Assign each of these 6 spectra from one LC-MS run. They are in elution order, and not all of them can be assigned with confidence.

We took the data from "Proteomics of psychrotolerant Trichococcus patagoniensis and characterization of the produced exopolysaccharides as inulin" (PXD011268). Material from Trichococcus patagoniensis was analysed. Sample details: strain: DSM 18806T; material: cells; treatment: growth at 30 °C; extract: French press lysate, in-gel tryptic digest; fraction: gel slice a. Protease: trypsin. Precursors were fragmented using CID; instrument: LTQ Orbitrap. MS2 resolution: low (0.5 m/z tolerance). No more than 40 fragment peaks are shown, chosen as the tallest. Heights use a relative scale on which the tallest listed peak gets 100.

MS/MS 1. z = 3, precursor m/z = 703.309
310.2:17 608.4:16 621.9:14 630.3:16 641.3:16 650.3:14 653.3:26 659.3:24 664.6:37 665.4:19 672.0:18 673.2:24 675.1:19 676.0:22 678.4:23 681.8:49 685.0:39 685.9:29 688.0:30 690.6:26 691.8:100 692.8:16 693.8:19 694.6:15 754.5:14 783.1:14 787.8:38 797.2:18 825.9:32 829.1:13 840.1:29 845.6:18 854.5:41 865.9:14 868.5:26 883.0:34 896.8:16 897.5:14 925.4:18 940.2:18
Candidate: unassigned
Observed mass: 2106.905 Da

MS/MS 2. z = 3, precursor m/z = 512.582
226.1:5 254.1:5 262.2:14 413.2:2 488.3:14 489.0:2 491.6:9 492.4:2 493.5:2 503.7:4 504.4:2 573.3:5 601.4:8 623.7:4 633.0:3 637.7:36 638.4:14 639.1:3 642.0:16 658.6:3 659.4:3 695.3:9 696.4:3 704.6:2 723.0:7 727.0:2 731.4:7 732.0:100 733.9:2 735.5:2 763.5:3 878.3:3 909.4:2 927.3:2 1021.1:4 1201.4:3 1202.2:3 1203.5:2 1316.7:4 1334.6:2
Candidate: IATPFQLDADAMDK 30%; alternatively none of these 70%
Observed mass: 1534.724 Da
Annotation:
mz,ion
262.2,y_2
503.7,y_9++
637.7,b_12++
658.6,b_6
695.3,b_13++
878.3,y_8

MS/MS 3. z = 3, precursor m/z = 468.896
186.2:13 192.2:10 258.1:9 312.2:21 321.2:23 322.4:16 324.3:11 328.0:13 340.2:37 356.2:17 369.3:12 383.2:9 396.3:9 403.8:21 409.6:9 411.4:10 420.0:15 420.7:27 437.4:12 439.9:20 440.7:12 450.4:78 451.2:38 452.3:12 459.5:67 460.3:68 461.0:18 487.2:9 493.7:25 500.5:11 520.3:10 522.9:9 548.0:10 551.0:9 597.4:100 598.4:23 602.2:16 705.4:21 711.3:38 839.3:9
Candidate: none found
Observed mass: 1403.666 Da

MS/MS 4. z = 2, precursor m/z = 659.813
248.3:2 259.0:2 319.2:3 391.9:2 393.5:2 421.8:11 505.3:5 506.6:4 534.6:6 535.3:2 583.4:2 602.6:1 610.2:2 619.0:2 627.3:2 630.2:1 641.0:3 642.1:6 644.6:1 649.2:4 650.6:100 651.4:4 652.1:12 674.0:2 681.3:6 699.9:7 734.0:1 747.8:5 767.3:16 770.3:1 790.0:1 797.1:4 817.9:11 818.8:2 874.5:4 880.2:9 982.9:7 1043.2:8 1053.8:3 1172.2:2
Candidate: QM(+15.99)YLDFWATK 99%
Molecular formula: C62H87N13O17S
Observed mass: 1317.611 Da
Annotation:
mz,ion
259.0,b_2-NH3
319.2,y_3
421.8,b_3-NH3
505.3,y_4
649.2,b_5-H2O
650.6,prec-H2O++
652.1,y_5
767.3,y_6
797.1,b_6-NH3
880.2,y_7
1043.2,y_8

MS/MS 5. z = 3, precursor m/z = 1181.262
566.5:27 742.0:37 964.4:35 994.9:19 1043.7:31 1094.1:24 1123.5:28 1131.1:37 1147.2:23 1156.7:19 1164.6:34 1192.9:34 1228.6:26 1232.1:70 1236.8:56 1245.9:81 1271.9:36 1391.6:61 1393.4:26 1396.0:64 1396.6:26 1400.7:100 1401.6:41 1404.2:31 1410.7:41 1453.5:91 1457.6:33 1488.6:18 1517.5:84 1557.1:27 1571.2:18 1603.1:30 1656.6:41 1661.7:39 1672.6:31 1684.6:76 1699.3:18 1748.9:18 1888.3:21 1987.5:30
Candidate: no reliable match
Observed mass: 3540.764 Da

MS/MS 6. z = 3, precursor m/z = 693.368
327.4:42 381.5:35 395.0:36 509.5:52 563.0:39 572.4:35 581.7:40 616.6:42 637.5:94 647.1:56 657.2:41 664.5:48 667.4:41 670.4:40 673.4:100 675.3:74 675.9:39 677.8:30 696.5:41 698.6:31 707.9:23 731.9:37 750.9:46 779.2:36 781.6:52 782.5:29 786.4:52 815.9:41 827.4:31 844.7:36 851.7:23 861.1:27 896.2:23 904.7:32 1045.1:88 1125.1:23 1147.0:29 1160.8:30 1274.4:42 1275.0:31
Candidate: STATSMAEVVTTLLGVDNIR 90%
Molecular formula: C87H152N24O32S
Observed mass: 2077.082 Da
Annotation:
mz,ion
616.6,y_5
647.1,b_13++
673.4,y_6
731.9,b_15++
750.9,y_14++
779.2,b_8
781.6,b_16++
786.4,y_7
815.9,y_15++
896.2,b_18++